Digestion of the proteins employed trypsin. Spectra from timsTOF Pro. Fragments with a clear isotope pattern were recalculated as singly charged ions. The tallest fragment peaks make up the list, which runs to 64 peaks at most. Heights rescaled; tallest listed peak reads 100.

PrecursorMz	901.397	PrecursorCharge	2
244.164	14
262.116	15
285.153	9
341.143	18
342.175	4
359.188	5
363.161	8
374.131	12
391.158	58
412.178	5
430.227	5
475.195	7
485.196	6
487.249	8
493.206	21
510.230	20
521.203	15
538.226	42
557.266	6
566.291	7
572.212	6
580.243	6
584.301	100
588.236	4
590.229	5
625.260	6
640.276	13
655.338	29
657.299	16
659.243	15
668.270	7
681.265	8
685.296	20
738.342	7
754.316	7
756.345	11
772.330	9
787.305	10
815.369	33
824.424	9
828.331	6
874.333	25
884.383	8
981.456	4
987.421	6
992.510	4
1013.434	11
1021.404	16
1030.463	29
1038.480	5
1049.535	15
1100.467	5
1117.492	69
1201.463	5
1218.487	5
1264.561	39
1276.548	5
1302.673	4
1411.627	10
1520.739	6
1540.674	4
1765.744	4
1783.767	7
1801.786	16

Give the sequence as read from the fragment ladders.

With a charge of 2+, the precursor at m/z 901.397 amounts to 1800.779 Da as a neutral molecule.

The y series goes from the C-terminus, and its starting value is water plus a proton (19.018):
y2 244.164: +225.146 = tentatively K + P, order unknown
y3 359.188: +115.024 = D
y4 430.227: +71.039 = A
y5 487.249: +57.022 = G
y6 584.301: +97.052 = P
y7 655.338: +71.037 = A
y8 815.369: +160.031 = C(+57.02)
y10 1030.463: +215.094 = tentatively N + T, or Q + S, order unknown
y11 1117.492: +87.029 = S
y12 1264.561: +147.069 = F
y13 1411.627: +147.066 = F
y14 1540.674: +129.047 = E
Final y -> MH+: 261.11 = tentatively F + N, order unknown

The b ladder begins at 1.007 (a proton) and is read from the N-terminus:
b2 262.116: +261.109 = tentatively F + N, order unknown
b3 391.158: +129.042 = E
b4 538.226: +147.068 = F
b5 685.296: +147.070 = F
b6 772.330: +87.034 = S
b8 987.421: +215.091 = tentatively N + T, or Q + S, order unknown
b10 1218.487: +231.066 = tentatively A + C(+57.02), order unknown

Reading, N- to C-terminus: (261.109 Da)EFFS(215.091 Da)C[Carbamidomethyl]APGAD(225.146 Da) (unresolved stretches are given as masses).

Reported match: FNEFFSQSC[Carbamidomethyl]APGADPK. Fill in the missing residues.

The gap of 261.109 is FN, calculated 261.111.
The gap of 215.091 is QS, calculated 215.091.
The gap of 225.146 is PK, calculated 225.148.
The peptide's calculated mass is 1800.778 Da.

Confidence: 99%
Annotation:
y2+	244.16
b2+	262.12
int. PGAD	341.14
y3+	359.19
a3+	363.16
b3-NH3+	374.13
b3+	391.16
y4+	430.23
y5+	487.25
a4+	510.23
b4-NH3+	521.20
b4+	538.23
y6-H2O+	566.29
y6+	584.30
y7+	655.34
a5+	657.30
b5-NH3+	668.27
b5+	685.30
b6-H2O+	754.32
b6+	772.33
y8+	815.37
y9-H2O+	884.38
b8+	987.42
y10-NH3+	1013.43
y10+	1030.46
y11-NH3+	1100.47
y11+	1117.49
b10-NH3+	1201.46
b10+	1218.49
y12+	1264.56
y13+	1411.63
y14+	1540.67
precursor+	1801.79